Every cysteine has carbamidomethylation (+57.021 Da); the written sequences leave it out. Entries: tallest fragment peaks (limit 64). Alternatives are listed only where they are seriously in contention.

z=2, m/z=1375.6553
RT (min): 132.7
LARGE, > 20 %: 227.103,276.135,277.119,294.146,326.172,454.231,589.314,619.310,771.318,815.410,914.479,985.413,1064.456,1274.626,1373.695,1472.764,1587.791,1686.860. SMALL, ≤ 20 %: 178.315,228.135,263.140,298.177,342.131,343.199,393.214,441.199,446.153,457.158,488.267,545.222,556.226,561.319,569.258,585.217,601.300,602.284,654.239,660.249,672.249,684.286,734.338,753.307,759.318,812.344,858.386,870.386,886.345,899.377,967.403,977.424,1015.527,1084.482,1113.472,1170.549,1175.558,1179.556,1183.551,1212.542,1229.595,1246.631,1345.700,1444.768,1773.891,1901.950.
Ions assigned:
619.310,y5
1472.764,b13
1373.695,b12
1686.860,b15
1587.791,b14
1274.626,b11
914.479,b8
326.172,PEV internal
454.231,PEVQ internal
276.135,y2-H2O
227.103,PE internal
277.119,y2-NH3
294.146,y2
815.410,b7
589.314,b5
1064.456,y9
1246.631,a11
1015.527,b9
1444.768,a13
228.135,VQ internal
446.153,SQDD internal
1345.700,a12
1773.891,b16
1175.558,b10
393.214,y3
441.199,DPEV internal
342.131,DPE internal
488.267,b4
1901.950,b17
734.338,y6
457.158,DDPE internal
602.284,y5-NH3
601.300,y5-H2O
1179.556,b21^2
1170.549,b21-H2O^2
977.424,y8
561.319,a5
Best hit: MISRTPEVTCVVVDVSQDDPEVQF, 99%
Modifications: only the fixed ones
Formula: C117H188N30O42S2
Theoretical neutral mass: 2749.2939 Da
Mass error: +0.8 ppm
Bond coverage: 17 of 23
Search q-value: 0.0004

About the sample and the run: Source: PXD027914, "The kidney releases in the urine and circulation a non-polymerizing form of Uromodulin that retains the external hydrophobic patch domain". organism=Homo sapiens. Peptides were produced with chymotrypsin as the protease. Fragmentation: HCD.